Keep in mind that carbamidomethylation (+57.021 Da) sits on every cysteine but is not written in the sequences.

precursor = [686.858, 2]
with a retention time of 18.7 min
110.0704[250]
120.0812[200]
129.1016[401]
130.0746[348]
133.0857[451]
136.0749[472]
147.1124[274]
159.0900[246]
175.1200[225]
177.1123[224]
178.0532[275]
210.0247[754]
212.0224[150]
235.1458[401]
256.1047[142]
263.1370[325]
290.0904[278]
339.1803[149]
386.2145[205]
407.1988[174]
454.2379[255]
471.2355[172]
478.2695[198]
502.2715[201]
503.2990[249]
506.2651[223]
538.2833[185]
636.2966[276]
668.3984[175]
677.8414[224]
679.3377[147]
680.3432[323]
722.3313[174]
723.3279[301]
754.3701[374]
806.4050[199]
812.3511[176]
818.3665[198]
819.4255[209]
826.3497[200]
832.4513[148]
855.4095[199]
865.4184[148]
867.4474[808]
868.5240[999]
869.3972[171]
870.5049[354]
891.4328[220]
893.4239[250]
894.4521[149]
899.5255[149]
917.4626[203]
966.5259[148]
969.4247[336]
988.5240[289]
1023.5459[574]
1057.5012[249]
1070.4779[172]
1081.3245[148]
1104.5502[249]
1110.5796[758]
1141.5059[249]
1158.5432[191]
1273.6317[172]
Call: VYSGVLNSGSYVK, confident
Mods: none; Theoretical neutral mass: 1371.7034 Da; Share of listed intensity explained: 31%; Cleavages seen: 7 of 12; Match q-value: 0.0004; Observed mass: 1371.701 Da; Order not fixed by the main ion series: N7-V12
Annotated peaks:
110.0704[250] [?]
120.0812[200] [?]
129.1016[401] [y1-H2O]
130.0746[348] [?]
133.0857[451] [?]
136.0749[472] [imm Y]
147.1124[274] [y1]
159.0900[246] [?]
175.1200[225] [?]
177.1123[224] [?]
178.0532[275] [?]
210.0247[754] [?]
212.0224[150] [?]
235.1458[401] [a2]
256.1047[142] [?]
263.1370[325] [b2]
290.0904[278] [?]
339.1803[149] [?]
386.2145[205] [?]
407.1988[174] [b4]
454.2379[255] [?]
471.2355[172] [?]
478.2695[198] [y4-H2O]
502.2715[201] [?]
503.2990[249] [?]
506.2651[223] [b5]
538.2833[185] [?]
636.2966[276] [?]
668.3984[175] [?]
677.8414[224] [precursor-H2O^2]
679.3377[147] [?]
680.3432[323] [?]
722.3313[174] [?]
723.3279[301] [?]
754.3701[374] [y7]
806.4050[199] [?]
812.3511[176] [?]
818.3665[198] [?]
819.4255[209] [?]
826.3497[200] [?]
832.4513[148] [?]
855.4095[199] [?]
865.4184[148] [?]
867.4474[808] [y8]
868.5240[999] [?]
869.3972[171] [?]
870.5049[354] [?]
891.4328[220] [?]
893.4239[250] [?]
894.4521[149] [?]
899.5255[149] [?]
917.4626[203] [?]
966.5259[148] [y9]
969.4247[336] [?]
988.5240[289] [?]
1023.5459[574] [y10]
1057.5012[249] [?]
1070.4779[172] [?]
1081.3245[148] [?]
1104.5502[249] [?]
1110.5796[758] [y11]
1141.5059[249] [?]
1158.5432[191] [?]
1273.6317[172] [y12]

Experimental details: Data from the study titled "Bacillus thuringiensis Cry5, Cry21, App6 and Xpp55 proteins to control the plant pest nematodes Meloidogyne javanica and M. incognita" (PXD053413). Species sampled: Bacillus thuringiensis. The proteins underwent trypsin digestion. Instrument of acquisition: TripleTOF 6600.